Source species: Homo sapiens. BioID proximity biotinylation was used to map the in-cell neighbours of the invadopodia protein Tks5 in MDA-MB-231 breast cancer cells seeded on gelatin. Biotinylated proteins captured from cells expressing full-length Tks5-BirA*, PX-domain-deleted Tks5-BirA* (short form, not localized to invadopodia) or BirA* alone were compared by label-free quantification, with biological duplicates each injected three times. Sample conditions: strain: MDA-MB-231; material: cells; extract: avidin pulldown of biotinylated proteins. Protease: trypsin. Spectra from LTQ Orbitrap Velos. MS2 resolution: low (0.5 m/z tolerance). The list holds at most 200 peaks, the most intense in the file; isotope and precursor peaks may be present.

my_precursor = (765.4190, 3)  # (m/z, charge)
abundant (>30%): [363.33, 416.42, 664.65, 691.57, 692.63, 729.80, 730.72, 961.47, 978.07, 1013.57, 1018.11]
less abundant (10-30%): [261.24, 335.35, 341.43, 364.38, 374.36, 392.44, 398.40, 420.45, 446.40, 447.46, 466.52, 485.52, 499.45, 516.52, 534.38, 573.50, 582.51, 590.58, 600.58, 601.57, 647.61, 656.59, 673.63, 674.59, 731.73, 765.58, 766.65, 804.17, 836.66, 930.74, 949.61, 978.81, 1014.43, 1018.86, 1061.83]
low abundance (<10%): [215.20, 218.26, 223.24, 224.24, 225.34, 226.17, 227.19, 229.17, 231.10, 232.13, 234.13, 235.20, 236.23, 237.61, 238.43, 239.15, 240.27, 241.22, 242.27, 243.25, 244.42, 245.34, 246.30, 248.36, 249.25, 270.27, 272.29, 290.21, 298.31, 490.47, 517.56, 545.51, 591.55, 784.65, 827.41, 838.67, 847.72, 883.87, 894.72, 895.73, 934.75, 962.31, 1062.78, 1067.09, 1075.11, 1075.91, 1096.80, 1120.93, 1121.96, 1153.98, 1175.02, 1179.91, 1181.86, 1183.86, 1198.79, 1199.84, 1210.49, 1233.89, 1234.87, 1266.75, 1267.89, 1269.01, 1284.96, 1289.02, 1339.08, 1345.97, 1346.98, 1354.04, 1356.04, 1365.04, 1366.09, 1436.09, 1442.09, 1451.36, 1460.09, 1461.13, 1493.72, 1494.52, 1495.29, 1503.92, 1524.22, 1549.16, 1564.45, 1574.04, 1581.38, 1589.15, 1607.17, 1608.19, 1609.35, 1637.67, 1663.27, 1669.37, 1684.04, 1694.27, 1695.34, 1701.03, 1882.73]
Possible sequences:
#1 [Acetyl]-NLAGPVEIIGNIMEISNLLNK | 90%
Modified residues: acetylation on the N-terminus; Elemental formula: C101H172N26O32S; Bond coverage: 13 of 20; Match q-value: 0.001; Protein: SH3 and PX domain-containing protein 2A (SH3PXD2A, Q5TCZ1); Protein's organism: Homo sapiens; Observed mass: 2293.235 Da
Peak annotations: 961.47: b18++, 664.65: y12-H2O++, 729.80: y13++, 673.63: y12++, 949.61: b9, 1061.83: y9, 601.57: y5, 930.74: y8, 398.40: b4, 374.36: y3, 836.66: b8, 341.43: b3, 261.24: y2, 804.17: b15++, 1233.89: b12, 270.27: b2, 784.65: y7-NH3, 847.72: b16++, 1694.27: b16, 838.67: b16-H2O++, 1062.78: y9 isotope, 1695.34: b16 isotope, 1120.93: b11, 1589.15: b15-H2O, 1346.98: b13-H2O, 1289.02: y11, 242.27: a2, 1121.96: b11 isotope, 1234.87: b12 isotope